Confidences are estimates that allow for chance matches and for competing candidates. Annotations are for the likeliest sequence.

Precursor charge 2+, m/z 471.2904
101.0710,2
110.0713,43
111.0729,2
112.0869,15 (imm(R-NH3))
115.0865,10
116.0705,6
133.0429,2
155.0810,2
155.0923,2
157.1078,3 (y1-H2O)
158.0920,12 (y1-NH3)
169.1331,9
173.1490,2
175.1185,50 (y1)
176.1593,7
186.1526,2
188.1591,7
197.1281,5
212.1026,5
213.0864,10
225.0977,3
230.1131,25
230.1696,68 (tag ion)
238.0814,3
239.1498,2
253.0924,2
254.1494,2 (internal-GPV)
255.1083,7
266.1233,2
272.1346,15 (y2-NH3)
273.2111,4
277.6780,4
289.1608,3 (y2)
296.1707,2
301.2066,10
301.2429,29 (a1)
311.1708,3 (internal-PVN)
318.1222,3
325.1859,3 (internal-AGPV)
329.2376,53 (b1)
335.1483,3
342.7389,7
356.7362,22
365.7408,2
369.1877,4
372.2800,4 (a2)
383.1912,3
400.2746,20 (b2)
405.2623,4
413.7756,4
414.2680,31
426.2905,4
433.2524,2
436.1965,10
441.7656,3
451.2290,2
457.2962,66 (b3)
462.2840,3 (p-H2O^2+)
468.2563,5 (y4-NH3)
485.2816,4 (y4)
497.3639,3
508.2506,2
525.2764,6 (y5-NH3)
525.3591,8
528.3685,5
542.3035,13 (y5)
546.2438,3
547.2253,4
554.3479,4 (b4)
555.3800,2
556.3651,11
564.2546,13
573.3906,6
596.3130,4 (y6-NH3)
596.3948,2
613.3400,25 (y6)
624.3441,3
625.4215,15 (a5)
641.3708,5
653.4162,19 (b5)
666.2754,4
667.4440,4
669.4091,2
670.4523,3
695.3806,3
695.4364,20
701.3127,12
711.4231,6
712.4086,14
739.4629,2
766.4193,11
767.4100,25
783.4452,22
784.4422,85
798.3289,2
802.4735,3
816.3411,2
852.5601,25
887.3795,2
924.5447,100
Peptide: [TMT6plex]-VAGPVNR
Chance of being right: 0.99
Modified residues: a TMT 6/10/11-plex tag on the N-terminus; Molecular formula: C38[13C]4H73N12[15N]O11; Calculated mass: 940.5657 Da; Bonds covered: 6 of 6; Precursor neutral mass: 940.566 Da

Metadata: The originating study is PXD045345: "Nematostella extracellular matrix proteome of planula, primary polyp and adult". organism=Nematostella vectensis. Sample details: material: decellularized mesoglea (extracellular matrix). The digestion used trypsin. The data come from Q Exactive.